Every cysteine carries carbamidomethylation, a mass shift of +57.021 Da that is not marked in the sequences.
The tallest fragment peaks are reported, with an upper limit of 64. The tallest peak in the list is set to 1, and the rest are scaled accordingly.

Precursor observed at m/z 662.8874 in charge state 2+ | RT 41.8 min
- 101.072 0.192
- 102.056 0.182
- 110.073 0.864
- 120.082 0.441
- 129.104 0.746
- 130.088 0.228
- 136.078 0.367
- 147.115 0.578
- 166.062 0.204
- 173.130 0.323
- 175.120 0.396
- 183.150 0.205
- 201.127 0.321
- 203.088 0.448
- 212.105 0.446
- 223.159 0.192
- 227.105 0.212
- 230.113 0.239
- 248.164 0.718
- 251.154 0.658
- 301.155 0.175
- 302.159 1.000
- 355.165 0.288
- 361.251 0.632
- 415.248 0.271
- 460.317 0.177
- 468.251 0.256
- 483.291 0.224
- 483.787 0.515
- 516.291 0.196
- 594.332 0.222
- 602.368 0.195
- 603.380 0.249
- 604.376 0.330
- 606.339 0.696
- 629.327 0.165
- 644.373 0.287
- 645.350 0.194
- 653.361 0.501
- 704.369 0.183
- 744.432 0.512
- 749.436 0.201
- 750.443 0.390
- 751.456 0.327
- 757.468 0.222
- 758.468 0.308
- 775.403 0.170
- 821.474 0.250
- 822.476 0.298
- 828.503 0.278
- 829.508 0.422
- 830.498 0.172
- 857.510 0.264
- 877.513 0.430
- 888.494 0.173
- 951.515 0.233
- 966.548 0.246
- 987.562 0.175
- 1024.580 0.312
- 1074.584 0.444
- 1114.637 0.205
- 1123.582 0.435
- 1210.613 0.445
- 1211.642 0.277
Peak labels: y1 at 147.115; y7 at 744.432; y8 at 857.510; y10 at 1114.637; y11 at 1211.642; y11++ at 606.339; b4 at 468.251; b8 at 822.476; y1-H2O at 129.104; y1-NH3 at 130.088; a2 at 183.150; imm Q at 101.072; imm E at 102.056
Top candidate: IPEQIGALQEVK
Confidence in the match: fair

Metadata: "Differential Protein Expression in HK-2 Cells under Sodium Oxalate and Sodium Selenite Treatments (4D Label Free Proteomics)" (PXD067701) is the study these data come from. Sample from Homo sapiens. Conditions of this sample: strain: HK-2; material: cells; treatment: sodium oxalate. The protease used was trypsin. Acquisition details: instrument Q Exactive, fragmentation HCD.